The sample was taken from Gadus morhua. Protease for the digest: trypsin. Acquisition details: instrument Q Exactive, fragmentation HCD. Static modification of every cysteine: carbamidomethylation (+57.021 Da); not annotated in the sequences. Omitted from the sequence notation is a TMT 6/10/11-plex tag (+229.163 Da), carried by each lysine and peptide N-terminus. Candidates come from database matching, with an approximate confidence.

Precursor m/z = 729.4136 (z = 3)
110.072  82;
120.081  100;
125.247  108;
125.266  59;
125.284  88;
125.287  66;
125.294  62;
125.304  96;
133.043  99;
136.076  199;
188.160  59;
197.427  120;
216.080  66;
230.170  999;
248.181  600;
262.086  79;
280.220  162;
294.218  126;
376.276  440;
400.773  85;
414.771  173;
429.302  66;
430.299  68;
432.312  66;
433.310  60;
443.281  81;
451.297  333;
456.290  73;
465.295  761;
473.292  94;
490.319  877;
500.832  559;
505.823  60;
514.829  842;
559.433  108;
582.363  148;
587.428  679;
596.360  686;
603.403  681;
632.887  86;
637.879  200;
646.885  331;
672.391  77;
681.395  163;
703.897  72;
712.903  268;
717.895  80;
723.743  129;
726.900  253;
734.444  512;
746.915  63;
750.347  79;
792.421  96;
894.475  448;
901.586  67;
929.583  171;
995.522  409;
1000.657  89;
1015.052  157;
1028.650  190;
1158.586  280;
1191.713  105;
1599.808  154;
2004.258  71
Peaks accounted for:
  376.276 y1 +K
  490.319 y2 +N
  603.403 y3 +L
  734.444 y4 +M
  894.475 y5 +C
  995.522 y6 +T
  1158.586 y7 +Y
  1599.808 y12
  587.428 b1 +K
  294.218 b1^2+
  414.771 b4^2+ +PGS
  929.583 b5 +T
  465.295 b5^2+
  1028.650 b6 +V
  514.829 b6^2+
  1191.713 b7 +Y
  596.360 b7^2+
  646.885 b8^2+ +T
  726.900 b9^2+ +C
  792.421 b10^2+ +M
  473.292 y2-NH3
  456.290 b5-H2O^2+
  505.823 b6-H2O^2+
  637.879 b8-H2O^2+
  717.895 b9-H2O^2+
  559.433 a1
  901.586 a5
  1000.657 a6
  723.743 precursor-NH3^3+
  262.086 TC internal
  133.043 C(cam) immonium
  136.076 Y immonium
  230.170 tag ion
Sequence: KPGSTVYTCMLNK (very strong, 99%)
Modified residues: only the fixed ones; Calculated monoisotopic mass: 2185.2208 Da; Error: -0.8 ppm; Explained intensity: 72%; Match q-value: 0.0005; Protein match: Sarcosine dehydrogenase (SARDH, A0A8C5FC14); Residues: 627-639; Protein's organism: Gadus morhua; Order taken from the database: P2-S4